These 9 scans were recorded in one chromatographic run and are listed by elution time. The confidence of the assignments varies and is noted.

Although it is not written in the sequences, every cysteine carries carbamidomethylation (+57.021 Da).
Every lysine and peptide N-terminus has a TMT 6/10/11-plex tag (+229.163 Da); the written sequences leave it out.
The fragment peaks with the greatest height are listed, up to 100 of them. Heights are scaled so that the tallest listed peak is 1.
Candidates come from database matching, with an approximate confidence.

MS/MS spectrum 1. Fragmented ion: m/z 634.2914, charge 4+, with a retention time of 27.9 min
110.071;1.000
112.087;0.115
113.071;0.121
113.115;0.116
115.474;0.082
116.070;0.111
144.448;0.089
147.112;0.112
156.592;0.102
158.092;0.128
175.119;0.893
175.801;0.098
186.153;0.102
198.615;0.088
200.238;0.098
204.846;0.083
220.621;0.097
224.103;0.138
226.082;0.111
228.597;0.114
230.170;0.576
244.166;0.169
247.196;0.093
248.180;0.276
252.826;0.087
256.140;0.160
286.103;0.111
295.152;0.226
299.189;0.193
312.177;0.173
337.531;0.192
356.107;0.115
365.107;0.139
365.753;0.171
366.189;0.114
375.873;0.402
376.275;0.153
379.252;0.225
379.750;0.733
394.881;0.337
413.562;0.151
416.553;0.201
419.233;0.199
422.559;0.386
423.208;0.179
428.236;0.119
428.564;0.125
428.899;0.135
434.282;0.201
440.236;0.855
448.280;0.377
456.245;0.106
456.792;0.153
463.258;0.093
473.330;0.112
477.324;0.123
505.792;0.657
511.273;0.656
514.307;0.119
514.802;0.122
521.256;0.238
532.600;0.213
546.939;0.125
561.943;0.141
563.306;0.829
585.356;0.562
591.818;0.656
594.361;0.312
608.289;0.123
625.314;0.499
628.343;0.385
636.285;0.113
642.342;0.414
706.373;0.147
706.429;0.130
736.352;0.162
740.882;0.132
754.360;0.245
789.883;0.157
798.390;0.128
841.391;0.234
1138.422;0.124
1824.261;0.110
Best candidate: GNKHDDGTQS[+79.9663]DSENAGAHR
Assignment confidence: 98%
Close rivals: none
Modifications: phosphorylation on S10
Monoisotopic mass: 2533.1349 Da
Explained intensity: 61%
Species: Homo sapiens
Marked peaks:
110.071	imm. H
112.087	imm. R-NH3
156.592	y2²⁺
158.092	y1-NH3
175.119	y1
220.621	y4²⁺
230.170	tag ion
256.140	y5²⁺
295.152	y2-NH3
299.189	b4³⁺
312.177	y2
337.531	b5³⁺
366.189	y3-NH3
375.873	b6³⁺
379.750	b3²⁺
394.881	b7³⁺
423.208	y4-NH3
428.564	b8³⁺
428.899	b8³⁺ isotope
440.236	y4
448.280	b4²⁺
505.792	b5²⁺
511.273	y5
563.306	b6²⁺
591.818	b7²⁺
608.289	y6-NH3
625.314	y6
642.342	b8²⁺
706.373	b9²⁺
736.352	y7-H2O
740.882	b10-H3PO4²⁺
754.360	y7
798.390	b11-H3PO4²⁺
841.391	y8

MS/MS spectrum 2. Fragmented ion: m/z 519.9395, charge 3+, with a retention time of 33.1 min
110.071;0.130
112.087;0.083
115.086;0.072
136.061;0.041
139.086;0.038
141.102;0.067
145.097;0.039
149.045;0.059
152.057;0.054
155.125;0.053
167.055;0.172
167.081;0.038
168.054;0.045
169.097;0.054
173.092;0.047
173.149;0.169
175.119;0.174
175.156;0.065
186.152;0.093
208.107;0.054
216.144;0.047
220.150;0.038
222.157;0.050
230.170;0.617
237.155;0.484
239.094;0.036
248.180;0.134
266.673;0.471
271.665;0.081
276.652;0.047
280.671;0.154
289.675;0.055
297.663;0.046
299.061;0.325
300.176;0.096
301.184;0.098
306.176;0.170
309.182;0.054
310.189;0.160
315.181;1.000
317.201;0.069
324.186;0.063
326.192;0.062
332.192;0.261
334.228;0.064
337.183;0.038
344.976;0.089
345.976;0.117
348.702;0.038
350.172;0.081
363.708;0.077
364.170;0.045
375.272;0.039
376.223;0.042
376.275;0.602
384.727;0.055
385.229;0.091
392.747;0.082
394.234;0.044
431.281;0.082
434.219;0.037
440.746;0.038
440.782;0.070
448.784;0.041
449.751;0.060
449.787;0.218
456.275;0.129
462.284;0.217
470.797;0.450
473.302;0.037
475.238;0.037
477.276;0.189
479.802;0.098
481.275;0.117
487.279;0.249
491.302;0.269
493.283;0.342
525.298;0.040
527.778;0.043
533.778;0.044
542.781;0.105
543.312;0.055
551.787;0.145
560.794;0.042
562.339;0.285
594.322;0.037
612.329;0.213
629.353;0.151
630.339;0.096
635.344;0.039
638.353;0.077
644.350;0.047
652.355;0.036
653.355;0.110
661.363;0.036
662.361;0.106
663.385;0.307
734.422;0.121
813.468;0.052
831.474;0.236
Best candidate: SRSS[+79.9663]PATADK
Assignment confidence: 90%
Close rivals: SRS[+79.9663]SPATADK [10%]
Modifications: phosphorylation on S4
Monoisotopic mass: 1556.7965 Da
Explained intensity: 41%
Species: Homo sapiens
Marked peaks for the leading candidate:
112.087	imm. R-NH3
230.170	tag ion
237.155	b2²⁺
271.665	b3-H2O²⁺
280.671	b3²⁺
315.181	b4-H3PO4²⁺
317.201	b1
363.708	b5-H3PO4²⁺
364.170	b4²⁺
376.275	y1
449.751	b7-H3PO4²⁺
456.275	b2-NH3
473.302	b2
487.279	parent-H3PO4³⁺
491.302	y2
542.781	b9-H3PO4²⁺
543.312	b3-NH3
562.339	y3
629.353	b4-H3PO4
663.385	y4
734.422	y5
813.468	y6-H2O
831.474	y6

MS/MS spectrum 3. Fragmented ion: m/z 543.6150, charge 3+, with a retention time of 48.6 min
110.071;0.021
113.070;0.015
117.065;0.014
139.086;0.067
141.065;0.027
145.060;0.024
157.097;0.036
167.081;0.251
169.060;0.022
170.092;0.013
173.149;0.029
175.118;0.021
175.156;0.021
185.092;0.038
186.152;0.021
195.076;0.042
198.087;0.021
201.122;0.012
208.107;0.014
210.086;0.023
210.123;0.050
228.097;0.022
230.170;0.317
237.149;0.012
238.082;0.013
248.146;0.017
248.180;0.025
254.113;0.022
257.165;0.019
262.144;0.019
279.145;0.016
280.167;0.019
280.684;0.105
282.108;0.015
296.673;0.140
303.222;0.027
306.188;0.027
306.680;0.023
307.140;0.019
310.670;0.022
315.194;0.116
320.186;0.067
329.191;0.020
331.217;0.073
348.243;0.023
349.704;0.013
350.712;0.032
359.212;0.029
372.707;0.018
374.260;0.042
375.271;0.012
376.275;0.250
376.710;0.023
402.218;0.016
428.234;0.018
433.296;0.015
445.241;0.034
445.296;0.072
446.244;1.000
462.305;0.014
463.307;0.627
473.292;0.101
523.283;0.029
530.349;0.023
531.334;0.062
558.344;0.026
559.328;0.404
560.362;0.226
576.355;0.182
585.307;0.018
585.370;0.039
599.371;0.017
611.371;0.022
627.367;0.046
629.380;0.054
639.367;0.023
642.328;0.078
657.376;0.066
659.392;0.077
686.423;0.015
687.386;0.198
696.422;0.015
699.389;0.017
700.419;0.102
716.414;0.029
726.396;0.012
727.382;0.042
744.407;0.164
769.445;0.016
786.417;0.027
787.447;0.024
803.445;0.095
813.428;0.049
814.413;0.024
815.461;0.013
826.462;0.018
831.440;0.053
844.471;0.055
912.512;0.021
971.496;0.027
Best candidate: TDLQGSAS[+79.9663]PSK
Assignment confidence: 99%
Close rivals: none
Modifications: phosphorylation on S8
Monoisotopic mass: 1627.8224 Da
Explained intensity: 70%
Species: Homo sapiens
Marked peaks:
117.065	int(GS-CO)
145.060	int(GS)
157.097	int(PS-CO)
167.081	int(PS-H2O)
185.092	int(PS)
230.170	tag ion
280.684	y3²⁺
303.222	a1
315.194	y4-H3PO4²⁺
331.217	b1
350.712	y5-H3PO4²⁺
376.275	y1
428.234	b2-H2O
445.296	y2-H2O
446.244	b2
463.307	y2
531.334	a3
559.328	b3
560.362	y3
629.380	y4-H3PO4
659.392	a4
687.386	b4
700.419	y5-H3PO4
716.414	a5
726.396	b5-H2O
727.382	b5-NH3
744.407	b5
787.447	y6-H3PO4
803.445	a6
813.428	b6-H2O
814.413	b6-NH3
831.440	b6
844.471	y7-H3PO4
971.496	b8-H3PO4

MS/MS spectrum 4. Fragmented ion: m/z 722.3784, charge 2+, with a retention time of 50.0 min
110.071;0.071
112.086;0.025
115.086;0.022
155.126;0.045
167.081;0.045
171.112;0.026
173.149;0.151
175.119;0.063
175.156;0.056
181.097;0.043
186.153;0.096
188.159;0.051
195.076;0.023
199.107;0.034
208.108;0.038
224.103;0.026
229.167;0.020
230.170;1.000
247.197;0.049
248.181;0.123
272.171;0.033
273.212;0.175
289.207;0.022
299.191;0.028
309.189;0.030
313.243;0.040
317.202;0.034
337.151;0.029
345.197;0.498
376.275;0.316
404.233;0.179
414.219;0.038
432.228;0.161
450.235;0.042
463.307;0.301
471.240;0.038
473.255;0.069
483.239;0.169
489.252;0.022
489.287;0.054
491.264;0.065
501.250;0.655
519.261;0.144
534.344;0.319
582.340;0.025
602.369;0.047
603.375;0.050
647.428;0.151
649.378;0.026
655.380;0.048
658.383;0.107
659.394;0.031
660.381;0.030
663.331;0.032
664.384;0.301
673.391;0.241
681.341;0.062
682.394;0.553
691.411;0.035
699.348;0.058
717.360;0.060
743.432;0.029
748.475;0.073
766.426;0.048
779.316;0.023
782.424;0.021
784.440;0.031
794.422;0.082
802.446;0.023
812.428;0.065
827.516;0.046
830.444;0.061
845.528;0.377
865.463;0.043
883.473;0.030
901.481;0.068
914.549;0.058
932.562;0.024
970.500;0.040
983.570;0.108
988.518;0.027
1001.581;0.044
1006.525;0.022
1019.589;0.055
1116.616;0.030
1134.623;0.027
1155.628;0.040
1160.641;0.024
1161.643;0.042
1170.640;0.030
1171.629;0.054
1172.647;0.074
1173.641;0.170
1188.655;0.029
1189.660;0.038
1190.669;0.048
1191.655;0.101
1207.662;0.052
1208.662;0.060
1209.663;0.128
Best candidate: DSS[+79.9663]PTLASK
Assignment confidence: 98%
Close rivals: none
Modifications: phosphorylation on S3
Monoisotopic mass: 1442.7424 Da
Explained intensity: 49%
Species: Homo sapiens
Marked peaks:
230.170	tag ion
317.202	a1
345.197	b1
376.275	y1
404.233	a2
414.219	b2-H2O
432.228	b2
463.307	y2
501.250	b3-H3PO4
534.344	y3
647.428	y4
673.391	parent-H3PO4²⁺
699.348	b5-H3PO4
748.475	y5
779.316	b5-H2O
812.428	b6-H3PO4
827.516	y6-H2O
845.528	y6
883.473	b7-H3PO4
914.549	y7-H3PO4
970.500	b8-H3PO4
1001.581	y8-H3PO4

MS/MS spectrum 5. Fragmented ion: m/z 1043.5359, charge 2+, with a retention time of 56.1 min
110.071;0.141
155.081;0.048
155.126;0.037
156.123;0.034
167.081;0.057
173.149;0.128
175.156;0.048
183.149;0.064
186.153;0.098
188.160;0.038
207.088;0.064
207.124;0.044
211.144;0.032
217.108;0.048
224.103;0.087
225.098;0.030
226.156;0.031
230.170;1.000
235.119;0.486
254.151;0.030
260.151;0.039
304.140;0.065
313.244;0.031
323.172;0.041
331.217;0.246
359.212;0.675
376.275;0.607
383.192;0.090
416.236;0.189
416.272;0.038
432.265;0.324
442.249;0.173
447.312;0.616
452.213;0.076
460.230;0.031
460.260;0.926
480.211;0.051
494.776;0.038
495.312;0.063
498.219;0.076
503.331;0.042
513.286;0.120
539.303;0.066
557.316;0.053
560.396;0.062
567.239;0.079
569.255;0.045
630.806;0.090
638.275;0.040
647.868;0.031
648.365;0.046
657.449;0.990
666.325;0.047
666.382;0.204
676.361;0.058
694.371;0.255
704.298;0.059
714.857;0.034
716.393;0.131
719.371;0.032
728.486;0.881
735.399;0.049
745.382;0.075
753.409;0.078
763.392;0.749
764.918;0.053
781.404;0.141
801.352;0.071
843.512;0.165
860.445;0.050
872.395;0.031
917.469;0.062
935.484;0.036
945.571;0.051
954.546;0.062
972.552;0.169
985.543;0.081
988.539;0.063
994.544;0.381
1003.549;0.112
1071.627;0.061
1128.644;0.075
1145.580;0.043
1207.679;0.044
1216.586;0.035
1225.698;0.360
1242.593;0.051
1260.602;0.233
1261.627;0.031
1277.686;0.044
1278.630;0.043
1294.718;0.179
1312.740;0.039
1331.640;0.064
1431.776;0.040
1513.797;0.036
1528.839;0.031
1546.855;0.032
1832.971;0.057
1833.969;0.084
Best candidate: ETPHS[+79.9663]PGVEDAPIAK
Assignment confidence: 99%
Close rivals: none
Modifications: phosphorylation on S5
Monoisotopic mass: 2085.0549 Da
Explained intensity: 78%
Species: Homo sapiens
Marked peaks:
110.071	imm. H
155.081	int(PG)
183.149	int(PI-CO)
207.124	int(PH-CO)
211.144	int(PI)
230.170	tag ion
235.119	int(PH)
254.151	int(PGV)
331.217	a1
359.212	b1
376.275	y1
383.192	int(PGVE)
432.265	a2
442.249	b2-H2O
447.312	y2
460.260	b2
498.219	int(PGVED)
539.303	b3-H2O
557.316	b3
560.396	y3
569.255	int(PGVEDA)
630.806	b10-H3PO4²⁺
647.868	y11-H3PO4²⁺
648.365	y11-H3PO4²⁺ isotope
657.449	y4
666.325	b11-H3PO4²⁺
676.361	b4-H2O
694.371	b4
714.857	b12-H3PO4²⁺
716.393	y12-H3PO4²⁺
728.486	y5
763.392	b5-H3PO4
764.918	y13-H3PO4²⁺
843.512	y6
860.445	b6-H3PO4
917.469	b7-H3PO4
954.546	y7-H2O
972.552	y7
994.544	parent-H3PO4²⁺
1071.627	y8
1128.644	y9
1145.580	b9-H3PO4
1207.679	y10-H2O
1225.698	y10
1260.602	b10-H3PO4
1294.718	y11-H3PO4
1331.640	b11-H3PO4
1431.776	y12-H3PO4
1528.839	y13-H3PO4

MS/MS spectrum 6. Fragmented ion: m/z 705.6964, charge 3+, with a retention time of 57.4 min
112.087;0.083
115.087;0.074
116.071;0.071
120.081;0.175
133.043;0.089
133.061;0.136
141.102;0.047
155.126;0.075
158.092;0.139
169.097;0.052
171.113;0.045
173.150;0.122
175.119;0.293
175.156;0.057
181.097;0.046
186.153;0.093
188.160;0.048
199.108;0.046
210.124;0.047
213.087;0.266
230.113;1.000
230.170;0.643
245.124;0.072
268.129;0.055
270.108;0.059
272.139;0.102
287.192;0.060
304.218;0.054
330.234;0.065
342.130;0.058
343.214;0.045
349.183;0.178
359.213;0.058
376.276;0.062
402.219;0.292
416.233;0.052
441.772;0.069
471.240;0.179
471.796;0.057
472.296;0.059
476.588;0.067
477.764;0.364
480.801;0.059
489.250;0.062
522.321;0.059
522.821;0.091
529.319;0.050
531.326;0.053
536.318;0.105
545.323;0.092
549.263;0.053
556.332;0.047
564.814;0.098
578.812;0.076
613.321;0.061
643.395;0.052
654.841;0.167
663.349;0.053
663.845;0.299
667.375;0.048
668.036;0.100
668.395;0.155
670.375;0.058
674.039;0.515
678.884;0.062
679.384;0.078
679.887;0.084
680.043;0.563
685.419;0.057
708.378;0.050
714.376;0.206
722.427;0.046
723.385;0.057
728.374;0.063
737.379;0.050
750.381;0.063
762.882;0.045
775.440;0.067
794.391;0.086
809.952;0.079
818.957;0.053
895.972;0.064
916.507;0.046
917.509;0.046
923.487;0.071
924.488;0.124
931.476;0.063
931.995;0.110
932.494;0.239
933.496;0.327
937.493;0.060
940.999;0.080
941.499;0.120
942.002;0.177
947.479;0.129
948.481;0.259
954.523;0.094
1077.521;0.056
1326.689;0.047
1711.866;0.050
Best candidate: GDS[+79.9663]LKEPTSIAESSR
Assignment confidence: 85%
Close rivals: none
Modifications: phosphorylation on S3
Monoisotopic mass: 2114.0662 Da
Explained intensity: 18%
Species: Homo sapiens
Marked peaks:
112.087	imm. R-NH3
158.092	y1-NH3
175.119	y1
230.170	tag ion
245.124	y2-NH3
287.192	b1
349.183	y3
402.219	b2
471.240	b3-H3PO4
549.263	y5
947.479	y9

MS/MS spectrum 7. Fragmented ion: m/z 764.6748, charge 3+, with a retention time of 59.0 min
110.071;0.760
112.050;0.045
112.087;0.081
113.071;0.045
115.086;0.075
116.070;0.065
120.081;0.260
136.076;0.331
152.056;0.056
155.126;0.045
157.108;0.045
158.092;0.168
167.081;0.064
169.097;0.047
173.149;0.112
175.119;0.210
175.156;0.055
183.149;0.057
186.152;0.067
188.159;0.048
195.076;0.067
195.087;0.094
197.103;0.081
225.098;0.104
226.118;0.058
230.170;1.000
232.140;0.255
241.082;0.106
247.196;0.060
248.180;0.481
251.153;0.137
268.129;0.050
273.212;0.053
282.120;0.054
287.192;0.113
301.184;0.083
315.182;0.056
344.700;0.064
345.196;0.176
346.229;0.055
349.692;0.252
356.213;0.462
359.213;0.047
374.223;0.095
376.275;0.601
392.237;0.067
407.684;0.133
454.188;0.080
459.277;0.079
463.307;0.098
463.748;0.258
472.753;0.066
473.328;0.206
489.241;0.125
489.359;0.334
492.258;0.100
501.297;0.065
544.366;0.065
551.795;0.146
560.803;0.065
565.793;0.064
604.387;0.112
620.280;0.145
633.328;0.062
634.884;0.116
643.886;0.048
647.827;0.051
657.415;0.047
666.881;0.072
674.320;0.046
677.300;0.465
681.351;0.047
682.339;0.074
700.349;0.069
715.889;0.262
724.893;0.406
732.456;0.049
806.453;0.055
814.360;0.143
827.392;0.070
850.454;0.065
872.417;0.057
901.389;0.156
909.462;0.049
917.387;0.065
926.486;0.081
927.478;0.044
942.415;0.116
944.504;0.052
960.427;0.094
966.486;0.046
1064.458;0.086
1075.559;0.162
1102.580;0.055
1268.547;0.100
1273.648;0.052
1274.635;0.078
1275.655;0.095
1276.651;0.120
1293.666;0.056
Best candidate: DRQS[+79.9663]LDGFYSHGMGAEGR
Assignment confidence: 99%
Close rivals: none
Modifications: phosphorylation on S4
Monoisotopic mass: 2290.9993 Da
Explained intensity: 43%
Species: Homo sapiens
Marked peaks:
110.071	imm. H
112.087	imm. R-NH3
120.081	imm. F
136.076	imm. Y
157.108	y1-H2O
158.092	y1-NH3
175.119	y1
230.170	tag ion
232.140	y2
251.153	b2²⁺
282.120	int(SHG)
315.182	b3²⁺
345.196	b1
349.692	b4-H3PO4²⁺
407.684	y8²⁺
463.748	b6-H3PO4²⁺
489.241	y5
492.258	b7-H3PO4²⁺
501.297	b2
565.793	b8-H3PO4²⁺
620.280	y6
677.300	y7
814.360	y8
901.389	y9
926.486	b6-H3PO4
1064.458	y10
1268.547	y12

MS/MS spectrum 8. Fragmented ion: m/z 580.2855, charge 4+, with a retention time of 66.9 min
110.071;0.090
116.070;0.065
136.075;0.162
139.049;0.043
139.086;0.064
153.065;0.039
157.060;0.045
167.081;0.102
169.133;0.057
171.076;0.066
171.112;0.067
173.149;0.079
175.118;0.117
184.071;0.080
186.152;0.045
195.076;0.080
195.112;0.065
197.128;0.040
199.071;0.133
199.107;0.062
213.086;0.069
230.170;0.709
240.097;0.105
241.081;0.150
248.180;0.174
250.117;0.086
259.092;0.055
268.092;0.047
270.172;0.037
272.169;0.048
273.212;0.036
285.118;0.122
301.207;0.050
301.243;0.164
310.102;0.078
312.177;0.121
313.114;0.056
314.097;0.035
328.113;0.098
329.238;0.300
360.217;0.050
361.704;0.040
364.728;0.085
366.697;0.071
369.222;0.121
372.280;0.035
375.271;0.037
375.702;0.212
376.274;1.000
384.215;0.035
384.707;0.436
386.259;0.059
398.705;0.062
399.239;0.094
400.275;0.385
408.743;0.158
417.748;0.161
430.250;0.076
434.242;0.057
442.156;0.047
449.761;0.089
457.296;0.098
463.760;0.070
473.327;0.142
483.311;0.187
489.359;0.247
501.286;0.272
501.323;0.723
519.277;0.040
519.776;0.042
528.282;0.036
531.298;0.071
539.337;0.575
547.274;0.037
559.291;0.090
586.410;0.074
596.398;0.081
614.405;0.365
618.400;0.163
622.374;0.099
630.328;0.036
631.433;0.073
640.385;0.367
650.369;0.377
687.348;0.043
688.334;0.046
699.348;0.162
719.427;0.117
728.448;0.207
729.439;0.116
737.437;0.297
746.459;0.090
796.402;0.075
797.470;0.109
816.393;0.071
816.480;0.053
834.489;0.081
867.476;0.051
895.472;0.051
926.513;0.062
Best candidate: VATLNS[+79.9663]EEESDPPTYK
Assignment confidence: 98%
Close rivals: none
Modifications: phosphorylation on S6
Monoisotopic mass: 2317.1132 Da
Explained intensity: 55%
Species: Homo sapiens
Marked peaks:
136.075	imm. Y
171.112	int(PT-CO)
195.112	int(PP)
199.107	int(PT)
213.086	int(DP)
230.170	tag ion
241.081	int(EE-H2O)
259.092	int(EE)
270.172	y2²⁺
301.243	a1
329.238	b1
360.217	y4-H2O²⁺
369.222	y4²⁺
372.280	a2
376.274	y1
400.275	b2
408.743	y5-H2O²⁺
417.748	y5²⁺
473.327	a3
483.311	b3-H2O
501.323	b3
539.337	y2
586.410	a4
596.398	b4-H2O
614.405	b4
622.374	y3-H2O
640.385	y3
719.427	y4-H2O
728.448	b5
737.437	y4
797.470	b6-H3PO4
816.480	y5-H2O
834.489	y5
926.513	b7-H3PO4

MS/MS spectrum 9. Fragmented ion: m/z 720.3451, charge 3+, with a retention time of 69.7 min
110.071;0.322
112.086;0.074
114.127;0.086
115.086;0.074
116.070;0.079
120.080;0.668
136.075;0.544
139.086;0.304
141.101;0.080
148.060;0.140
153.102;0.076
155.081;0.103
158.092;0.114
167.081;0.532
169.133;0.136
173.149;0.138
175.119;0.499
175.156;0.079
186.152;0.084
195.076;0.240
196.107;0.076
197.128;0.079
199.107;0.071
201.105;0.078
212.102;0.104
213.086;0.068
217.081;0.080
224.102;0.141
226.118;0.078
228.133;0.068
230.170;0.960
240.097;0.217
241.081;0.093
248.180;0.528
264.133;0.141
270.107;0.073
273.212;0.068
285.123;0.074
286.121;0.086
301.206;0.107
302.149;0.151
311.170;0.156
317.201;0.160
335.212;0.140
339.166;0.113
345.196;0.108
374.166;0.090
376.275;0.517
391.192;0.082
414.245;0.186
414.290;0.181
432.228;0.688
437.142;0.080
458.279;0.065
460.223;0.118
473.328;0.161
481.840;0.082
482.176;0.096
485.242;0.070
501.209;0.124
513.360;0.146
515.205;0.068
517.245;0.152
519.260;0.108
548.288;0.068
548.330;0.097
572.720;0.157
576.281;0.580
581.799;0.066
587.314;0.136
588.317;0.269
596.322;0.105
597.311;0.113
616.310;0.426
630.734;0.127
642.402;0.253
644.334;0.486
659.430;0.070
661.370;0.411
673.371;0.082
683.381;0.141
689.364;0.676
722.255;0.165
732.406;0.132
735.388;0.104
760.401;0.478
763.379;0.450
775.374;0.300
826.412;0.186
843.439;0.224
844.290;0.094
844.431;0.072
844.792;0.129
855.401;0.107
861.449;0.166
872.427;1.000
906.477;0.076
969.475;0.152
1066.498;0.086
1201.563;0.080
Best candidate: SNSGLATYS[+79.9663]PPMGPVSER
Assignment confidence: 35%
Close rivals: SNSGLATY[+79.9663]SPPMGPVSER [25%]; SNS[+79.9663]GLATYSPPMGPVSER [15%]; SNSGLAT[+79.9663]YSPPMGPVSER [10%]
Species: Homo sapiens
Marked peaks for the leading candidate:
112.086	imm. R-NH3
136.075	imm. Y
158.092	y1-NH3
175.119	y1
230.170	tag ion
286.121	int(PMG)
317.201	b1
374.166	y3-NH3
391.192	y3
485.242	y9²⁺
587.314	y5
644.334	y6
775.374	y7
843.439	b7-NH3
855.401	y8-NH3
872.427	y8
969.475	y9
1201.563	y11-H3PO4

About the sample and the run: The sample under study is from Homo sapiens. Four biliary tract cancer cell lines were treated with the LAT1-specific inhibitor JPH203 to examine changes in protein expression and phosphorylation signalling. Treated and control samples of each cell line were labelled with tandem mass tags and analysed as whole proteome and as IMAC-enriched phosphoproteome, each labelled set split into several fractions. Conditions of this sample: strain: HuCCT1; material: biliary tract cancer cells; extract: IMAC phosphopeptide enrichment. Protease: trypsin. MS/MS acquired on Q Exactive.